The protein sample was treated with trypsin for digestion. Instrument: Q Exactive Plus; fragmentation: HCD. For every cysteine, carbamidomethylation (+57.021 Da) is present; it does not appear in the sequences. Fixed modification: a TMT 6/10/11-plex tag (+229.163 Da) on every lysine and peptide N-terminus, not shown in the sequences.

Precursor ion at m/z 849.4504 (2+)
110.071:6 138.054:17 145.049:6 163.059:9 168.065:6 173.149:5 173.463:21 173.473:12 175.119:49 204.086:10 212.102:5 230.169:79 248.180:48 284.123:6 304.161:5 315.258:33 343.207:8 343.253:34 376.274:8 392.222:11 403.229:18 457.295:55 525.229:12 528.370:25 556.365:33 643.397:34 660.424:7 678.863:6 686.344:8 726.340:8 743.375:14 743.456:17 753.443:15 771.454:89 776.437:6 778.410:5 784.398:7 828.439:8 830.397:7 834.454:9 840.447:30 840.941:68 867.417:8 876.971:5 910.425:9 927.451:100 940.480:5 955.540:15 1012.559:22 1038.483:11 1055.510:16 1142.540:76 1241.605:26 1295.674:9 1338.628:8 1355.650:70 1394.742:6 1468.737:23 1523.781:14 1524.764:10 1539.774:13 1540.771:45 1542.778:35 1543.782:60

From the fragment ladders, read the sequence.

For precursor m/z 849.4504 and charge 2+: neutral mass 1696.886 Da.

The y ions, taken from the C-terminus, build up from water plus a proton (19.018):
y1 175.119: +156.101 = R
y2 304.161: +129.042 = E
y3 403.229: +99.068 = V
y 686.344: +283.115 = a gap that fits P + W (order open)
y 830.397: +144.053 = a gap that fits G + S (order open)
y 927.451: +97.054 = P
y 1055.510: +128.059 = Q
y 1142.540: +87.030 = S
y 1241.605: +99.065 = V
y 1355.650: +114.045 = N
From the final y ion to the full peptide (MH+): 342.24 = L/I with the terminal +229.16

The b-ion series, read from the N-terminus, with a start of 1.007 (one proton):
b1 343.253: +342.246 = L/I with the terminal +229.16
b2 457.295: +114.042 = N
b3 556.365: +99.070 = V
b4 643.397: +87.032 = S
b5 771.454: +128.057 = Q
b7 955.540: +184.086 = a gap that fits P + S (order open)
b8 1012.559: +57.019 = G
b 1295.674: +283.115 = a gap that fits P + W (order open)
b 1394.742: +99.068 = V
b 1523.781: +129.039 = E
Gap from the last b ion to MH+ - H2O: 156.10 = R

The complement of y 830.397 lies 87.04 from b 955.540: S

Result: LNVSQPSG<283.115>VER, incomplete where a mass is shown. L stands for leucine or isoleucine, which have the same mass.

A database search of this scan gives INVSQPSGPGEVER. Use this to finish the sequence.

The gap of 283.115 is PGE, calculated 283.117.
The peptide's calculated mass is 1696.895 Da.

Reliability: 99%
Assigned peaks:
- y9+, 927.451
- b5+, 771.454
- tag ion, 230.169
- y11+, 1142.540
- y13+, 1355.650
- prec-NH3++, 840.941
- b2+, 457.295
- y1+, 175.119
- b4+, 643.397
- b1+, 343.253
- b3+, 556.365
- a1+, 315.258
- prec-H2O++, 840.447
- y12+, 1241.605
- a3+, 528.370
- b8+, 1012.559
- y3+, 403.229
- a5+, 743.456
- y10+, 1055.510
- b5-H2O+, 753.443
- b7+, 955.540
- b13+, 1523.781
- internal PSGPGE, 525.229
- y10-NH3+, 1038.483
- y9-NH3+, 910.425
- b11+, 1295.674
- y6+, 686.344
- y13-NH3+, 1338.628
- y7-NH3+, 726.340
- y8+, 830.397
- b12+, 1394.742
- internal PGE, 284.123
- internal GPG, 212.102
- y2+, 304.161